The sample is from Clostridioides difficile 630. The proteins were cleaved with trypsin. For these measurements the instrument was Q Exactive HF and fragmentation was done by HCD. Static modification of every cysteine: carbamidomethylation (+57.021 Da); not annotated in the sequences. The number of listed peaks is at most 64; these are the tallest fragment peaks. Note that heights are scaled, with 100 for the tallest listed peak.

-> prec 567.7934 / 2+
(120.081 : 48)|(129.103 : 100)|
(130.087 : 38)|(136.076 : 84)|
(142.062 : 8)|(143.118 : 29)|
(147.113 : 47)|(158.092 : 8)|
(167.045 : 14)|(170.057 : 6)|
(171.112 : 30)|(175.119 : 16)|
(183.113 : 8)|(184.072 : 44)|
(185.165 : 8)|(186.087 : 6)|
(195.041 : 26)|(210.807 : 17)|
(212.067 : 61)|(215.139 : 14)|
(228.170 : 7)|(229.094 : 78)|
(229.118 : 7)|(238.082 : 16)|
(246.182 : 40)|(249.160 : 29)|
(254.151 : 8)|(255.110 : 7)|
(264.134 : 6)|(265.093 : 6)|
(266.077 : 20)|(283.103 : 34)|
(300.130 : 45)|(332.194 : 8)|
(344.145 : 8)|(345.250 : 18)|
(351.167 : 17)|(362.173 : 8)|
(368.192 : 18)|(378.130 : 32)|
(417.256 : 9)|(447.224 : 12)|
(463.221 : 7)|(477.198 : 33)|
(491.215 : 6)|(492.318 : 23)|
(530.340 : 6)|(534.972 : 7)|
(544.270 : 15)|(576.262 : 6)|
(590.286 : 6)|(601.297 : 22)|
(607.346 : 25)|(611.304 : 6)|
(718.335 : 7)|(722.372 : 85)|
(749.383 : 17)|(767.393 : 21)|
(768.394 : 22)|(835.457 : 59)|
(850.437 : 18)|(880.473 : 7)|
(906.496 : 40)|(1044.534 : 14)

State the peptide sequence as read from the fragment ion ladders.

Precursor m/z = 567.7934, charge = 2+, neutral mass = 1133.572 Da.

Stepping through the y ions from the C-terminus, beginning from water plus a proton (19.018):
y1 147.113: +128.095 = K
y2 246.182: +99.069 = V
y3 345.250: +99.068 = V
y4 492.318: +147.068 = F
y5 607.346: +115.028 = D
y6 722.372: +115.026 = maybe D
y7 835.457: +113.085 = L/I
y8 906.496: +71.039 = A
What remains between the final y ion and the whole peptide (MH+)? 228.08 = tentatively M + P, or N + N, order unknown

b series read N-terminus first; origin at a proton (1.007):
b2 229.094: +228.087 = tentatively M + P, or N + N, order unknown
b3 300.130: +71.036 = A

That gives {228.087}AL{115.026}DFVVK; these steps do not settle the rest. L stands for leucine or isoleucine, which have the same mass.

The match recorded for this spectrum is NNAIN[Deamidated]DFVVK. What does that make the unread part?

NN accounts for the 228.087 gap (calc. 228.086).
N[Deamidated] accounts for the 115.026 gap (calc. 115.027).
Its calculated mass is 1133.572 Da, and the precursor gives 1133.572.

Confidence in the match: secure, 99%
Ions assigned: 147.113 is y1 | 246.182 is y2 | 345.250 is y3 | 492.318 is y4 | 607.346 is y5 | 722.372 is y6 | 835.457 is y7 | 906.496 is y8 | 229.094 is b2 | 300.130 is b3 | 129.103 is y1-H2O | 130.087 is y1-NH3 | 228.170 is y2-H2O | 212.067 is b2-NH3 | 283.103 is b3-NH3 | 158.092 is NA-CO internal | 186.087 is NA internal | 229.118 is IN[Deamidated] internal | 344.145 is IN[Deamidated]D internal | 362.173 is DFV internal | 378.130 is N[Deamidated]DF internal | 477.198 is N[Deamidated]DFV internal | 491.215 is IN[Deamidated]DF internal | 120.081 is immonium F